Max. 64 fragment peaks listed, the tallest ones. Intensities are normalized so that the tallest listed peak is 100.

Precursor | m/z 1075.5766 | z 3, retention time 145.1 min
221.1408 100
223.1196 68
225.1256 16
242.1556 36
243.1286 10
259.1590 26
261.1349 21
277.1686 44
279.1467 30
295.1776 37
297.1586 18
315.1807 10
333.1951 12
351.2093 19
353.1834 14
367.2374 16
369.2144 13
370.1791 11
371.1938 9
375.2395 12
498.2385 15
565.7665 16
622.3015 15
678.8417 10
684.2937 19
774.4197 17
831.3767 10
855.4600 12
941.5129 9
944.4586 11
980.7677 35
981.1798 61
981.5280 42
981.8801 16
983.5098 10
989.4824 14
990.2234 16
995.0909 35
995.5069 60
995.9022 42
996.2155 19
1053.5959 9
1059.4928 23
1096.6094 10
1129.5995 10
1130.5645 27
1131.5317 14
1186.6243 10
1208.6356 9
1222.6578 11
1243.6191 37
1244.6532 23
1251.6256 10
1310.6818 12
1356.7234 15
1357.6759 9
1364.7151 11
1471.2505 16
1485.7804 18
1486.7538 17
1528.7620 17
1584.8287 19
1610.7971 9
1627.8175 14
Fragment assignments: 1243.6191 [y22(2+)], 1528.7620 [y13], 225.1256 [b2-NH3], 1627.8175 [y14], 375.2395 [y3], 855.4600 [y7], 1310.6818 [y11], 983.5098 [y8], 1096.6094 [y9], 1610.7971 [y14-NH3]
Candidates:
- IQPGSQQADFLDALIVSMDVIQHETIGK[Carbamyl]K (confidence 25%)
- IQPGSQQADFLDALIVSMDVIQHETIGKK[Carbamyl] (confidence 10%)
- something else (confidence 65%)

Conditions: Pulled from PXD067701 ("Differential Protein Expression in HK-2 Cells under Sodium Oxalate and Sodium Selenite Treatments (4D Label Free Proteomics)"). Organism of origin: Homo sapiens. Experimental condition: strain: HK-2; material: cells. The peptides result from digestion with trypsin. Data were collected with HCD fragmentation on Q Exactive.